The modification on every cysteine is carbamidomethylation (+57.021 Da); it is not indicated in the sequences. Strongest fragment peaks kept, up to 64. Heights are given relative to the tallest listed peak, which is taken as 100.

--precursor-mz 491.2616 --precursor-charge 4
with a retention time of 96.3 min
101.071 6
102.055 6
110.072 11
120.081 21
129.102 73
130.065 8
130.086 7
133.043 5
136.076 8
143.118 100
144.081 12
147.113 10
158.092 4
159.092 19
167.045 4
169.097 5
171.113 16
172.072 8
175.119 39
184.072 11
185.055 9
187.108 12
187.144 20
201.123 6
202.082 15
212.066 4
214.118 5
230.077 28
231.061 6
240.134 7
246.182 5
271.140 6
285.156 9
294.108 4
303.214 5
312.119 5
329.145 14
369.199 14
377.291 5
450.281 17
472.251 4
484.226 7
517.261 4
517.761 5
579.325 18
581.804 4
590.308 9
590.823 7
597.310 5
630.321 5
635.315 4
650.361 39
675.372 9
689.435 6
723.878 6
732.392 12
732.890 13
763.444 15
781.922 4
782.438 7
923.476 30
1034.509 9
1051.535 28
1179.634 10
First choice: AVNDVNGLKQCLAEFKR (confidence 99%)
Modified residues: only the fixed ones | Formula: C84H140N26O26S | Mass error: +1.0 ppm | Cleavages seen: 14 of 16 | Species: Homo sapiens
Explained peaks:
101.071 6 "imm(Q)"
102.055 6 "imm(E)"
110.072 11 "?"
120.081 21 "imm(F)"
129.102 73 "?"
130.065 8 "?"
130.086 7 "?"
133.043 5 "imm(C(cam))"
136.076 8 "?"
143.118 100 "a2"
144.081 12 "?"
147.113 10 "?"
158.092 4 "y1-NH3"
159.092 19 "?"
167.045 4 "?"
169.097 5 "?"
171.113 16 "b2"
172.072 8 "internal NG"
175.119 39 "y1"
184.072 11 "?"
185.055 9 "?"
187.108 12 "?"
187.144 20 "?"
201.123 6 "?"
202.082 15 "internal ND-CO"
212.066 4 "?"
214.118 5 "internal VN"
230.077 28 "internal ND"
231.061 6 "?"
240.134 7 "?"
246.182 5 "?"
271.140 6 "internal VNG"
285.156 9 "b3"
294.108 4 "?"
303.214 5 "y2"
312.119 5 "?"
329.145 14 "internal VND"
369.199 14 "?"
377.291 5 "?"
450.281 17 "y3"
472.251 4 "?"
484.226 7 "?"
517.261 4 "y8-H2O^2"
517.761 5 "y8-NH3^2"
579.325 18 "y4"
581.804 4 "y9-NH3^2"
590.308 9 "?"
590.823 7 "?"
597.310 5 "?"
630.321 5 "?"
635.315 4 "?"
650.361 39 "y5"
675.372 9 "y11^2"
689.435 6 "?"
723.878 6 "y12-NH3^2"
732.392 12 "y12^2"
732.890 13 "y12^2+i"
763.444 15 "y6"
781.922 4 "y13^2"
782.438 7 "?"
923.476 30 "y7"
1034.509 9 "y8-NH3"
1051.535 28 "y8"
1179.634 10 "y9"

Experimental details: The origin of the sample is Homo sapiens. Sample conditions: material: fibroblast cells; treatment: interleukin 1-beta; extract: nuclear protein fraction; method: data-dependent LC-MS/MS, Q Exactive, label-free. The proteins underwent trypsin digestion. Fragmentation used: HCD.